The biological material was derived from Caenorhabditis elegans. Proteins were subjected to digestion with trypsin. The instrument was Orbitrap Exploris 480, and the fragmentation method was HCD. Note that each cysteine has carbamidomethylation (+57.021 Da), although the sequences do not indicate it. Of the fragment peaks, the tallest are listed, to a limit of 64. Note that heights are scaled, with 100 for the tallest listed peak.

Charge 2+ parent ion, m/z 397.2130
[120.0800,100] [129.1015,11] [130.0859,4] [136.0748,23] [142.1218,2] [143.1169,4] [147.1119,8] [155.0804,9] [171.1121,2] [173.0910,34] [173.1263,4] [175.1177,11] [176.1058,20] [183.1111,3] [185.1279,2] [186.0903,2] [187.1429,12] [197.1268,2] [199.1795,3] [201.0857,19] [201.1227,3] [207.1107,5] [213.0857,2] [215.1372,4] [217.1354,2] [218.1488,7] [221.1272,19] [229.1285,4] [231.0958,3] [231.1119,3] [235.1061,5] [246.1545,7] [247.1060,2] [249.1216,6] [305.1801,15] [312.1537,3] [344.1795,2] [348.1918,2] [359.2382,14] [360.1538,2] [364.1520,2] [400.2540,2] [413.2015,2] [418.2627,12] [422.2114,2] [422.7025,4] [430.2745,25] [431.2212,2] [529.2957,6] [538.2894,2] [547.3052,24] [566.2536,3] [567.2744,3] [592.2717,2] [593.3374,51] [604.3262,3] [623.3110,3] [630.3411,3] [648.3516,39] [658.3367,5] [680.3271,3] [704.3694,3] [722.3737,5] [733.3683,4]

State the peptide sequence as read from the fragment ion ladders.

Precursor at m/z 397.2130 and 2+, hence neutral mass 792.411 Da.

y series (read from the C-terminus; start 19.018, water plus a proton):
y1 175.1177: +156.0999 = R
y2 246.1545: +71.0368 = A
y3 359.2382: +113.0837 = L/I
y4 430.2745: +71.0363 = A
y5 593.3374: +163.0629 = Y
y6 722.3737: +129.0363 = E
Last y ion to whole peptide (MH+): 71.05 = A

b fragments, read from the N-terminus, starting with one proton (1.007):
b2 201.0857: +200.0784 = a gap consistent with A + E
b3 364.1520: +163.0663 = Y

Sequence matched: AEYALAR (theoretical mass 792.413 Da). The mass differences alone cannot distinguish L from I.

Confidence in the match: 0.99
What each peak is:
y5	593.3374
a2	173.0910
y4	430.2745
immonium Y	136.0748
b2	201.0857
y3	359.2382
y1	175.1177
y2	246.1545
y6	722.3737
y2-17	229.1285
y6-18	704.3694
int(YAL)	348.1918
b3	364.1520